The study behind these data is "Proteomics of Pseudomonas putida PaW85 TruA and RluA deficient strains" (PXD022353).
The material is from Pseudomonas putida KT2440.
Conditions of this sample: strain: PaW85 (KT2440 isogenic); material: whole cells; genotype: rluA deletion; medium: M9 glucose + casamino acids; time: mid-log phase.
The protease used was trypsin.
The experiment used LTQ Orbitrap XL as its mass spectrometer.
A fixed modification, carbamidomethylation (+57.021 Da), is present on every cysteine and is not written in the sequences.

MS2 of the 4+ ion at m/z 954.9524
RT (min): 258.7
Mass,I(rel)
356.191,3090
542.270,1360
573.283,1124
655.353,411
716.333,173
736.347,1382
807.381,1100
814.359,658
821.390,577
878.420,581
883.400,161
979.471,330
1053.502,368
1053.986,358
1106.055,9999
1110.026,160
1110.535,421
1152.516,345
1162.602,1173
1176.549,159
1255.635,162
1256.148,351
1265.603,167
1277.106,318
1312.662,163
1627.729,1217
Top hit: ECFDLRPYAITTMLDLLHPMYQETAAYGHFGR, probability 90%
Modified residues: only the fixed ones
Elemental formula: C172H254N44O49S3
Explained intensity: 29%
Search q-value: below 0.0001
From protein: S-adenosylmethionine synthase (metK, Q88D60)
Position in protein: 333-364
Observed mass: 3815.780 Da
Residues the ladder does not order: E1-C2, F3-A9, T11-M13, D15-H18, P19-E23, G28-R32
Interpreted peaks: y6 736.35, y14 1627.73, y5 573.28, y7 807.38, y14²⁺ 814.36, y8 878.42, y18²⁺ 1053.50, b9 1152.52, y9 979.47, b10 1265.60, y19²⁺ 1110.03, y30³⁺ 1176.55